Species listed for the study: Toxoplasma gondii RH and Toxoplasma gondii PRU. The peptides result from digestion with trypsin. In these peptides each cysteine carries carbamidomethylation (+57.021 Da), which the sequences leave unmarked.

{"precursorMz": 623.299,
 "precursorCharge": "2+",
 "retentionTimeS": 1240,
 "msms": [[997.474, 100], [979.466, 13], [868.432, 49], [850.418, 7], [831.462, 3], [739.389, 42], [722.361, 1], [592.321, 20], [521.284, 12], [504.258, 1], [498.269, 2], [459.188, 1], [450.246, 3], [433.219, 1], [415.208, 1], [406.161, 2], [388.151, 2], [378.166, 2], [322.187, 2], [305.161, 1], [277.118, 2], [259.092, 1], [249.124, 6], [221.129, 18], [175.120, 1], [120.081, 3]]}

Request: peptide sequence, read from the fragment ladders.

The uncharged mass of the precursor at m/z 623.299 (2+) is 1244.583 Da.

y-ion ladder, read starting at the C-terminus, from H2O plus a proton (19.018):
y1 175.120: +156.102 = R
y2 322.187: +147.067 = F
y3 450.246: +128.059 = Q
y4 521.284: +71.038 = A
y5 592.321: +71.037 = A
y6 739.389: +147.068 = F
y7 868.432: +129.043 = E
y8 997.474: +129.042 = E
The whole peptide (MH+) lies 248.12 above the last y ion, matching tentatively F + T, order unknown

The b ions, taken from the N-terminus, build up from a proton (1.007):
b2 249.124: +248.117 = tentatively F + T, order unknown
b3 378.166: +129.042 = E

Partial sequence: <gap 248.117>EEFAAQFR.

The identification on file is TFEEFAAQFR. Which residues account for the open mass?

248.117 = TF (calculated 248.116)
Whole peptide: calculated 1244.583 Da, measured 1244.583.

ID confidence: very high, 99%
Fragment assignments: imm(F) 120.081, y1 175.120, a2 221.129, b2 249.124, int(EE) 259.092, int(FE) 277.118, y2-17 305.161, y2 322.187, b3 378.166, int(FEE-18) 388.151, int(FEE) 406.161, y3-17 433.219, y3 450.246, y4-17 504.258, y4 521.284, y5 592.321, y6-17 722.361, y6 739.389, y7-18 850.418, y7 868.432, y8-18 979.466, y8 997.474